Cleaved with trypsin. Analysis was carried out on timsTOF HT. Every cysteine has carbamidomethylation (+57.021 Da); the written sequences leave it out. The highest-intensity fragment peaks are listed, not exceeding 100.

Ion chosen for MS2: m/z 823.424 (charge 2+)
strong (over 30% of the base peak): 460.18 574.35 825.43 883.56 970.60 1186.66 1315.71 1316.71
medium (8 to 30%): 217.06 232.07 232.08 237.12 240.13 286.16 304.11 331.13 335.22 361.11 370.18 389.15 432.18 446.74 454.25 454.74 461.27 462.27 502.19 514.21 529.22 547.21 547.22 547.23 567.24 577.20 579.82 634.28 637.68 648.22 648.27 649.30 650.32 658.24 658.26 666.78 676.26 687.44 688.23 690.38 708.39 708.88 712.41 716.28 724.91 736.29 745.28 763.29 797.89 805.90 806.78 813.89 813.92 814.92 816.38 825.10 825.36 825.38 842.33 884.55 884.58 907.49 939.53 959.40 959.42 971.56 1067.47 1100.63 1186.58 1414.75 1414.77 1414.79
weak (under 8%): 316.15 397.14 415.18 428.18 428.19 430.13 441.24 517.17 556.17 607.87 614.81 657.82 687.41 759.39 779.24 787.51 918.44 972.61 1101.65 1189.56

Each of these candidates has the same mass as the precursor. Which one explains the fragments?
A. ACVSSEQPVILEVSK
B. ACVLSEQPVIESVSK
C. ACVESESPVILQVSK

C. A count of matched b and y ions gives 4 for A, 3 for B and 14 for C.

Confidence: high
Interpreted peaks: {"y9+": 970.60, "y11+": 1186.66, "y8+": 883.56, "y5+": 574.35, "b4+": 460.18, "y12+ isotope": 1316.71, "y12+": 1315.71, "b2+": 232.07, "b7+": 763.29, "b6-H2O+": 658.24, "y6+": 687.44, "parent-NH3++": 814.92, "y13+": 1414.79, "b7-H2O+": 745.28, "int CVE": 389.15, "b9+": 959.42, "y4+": 461.27, "b5+": 547.22, "int SES": 304.11, "b8-H2O+": 842.33, "b6+": 676.26}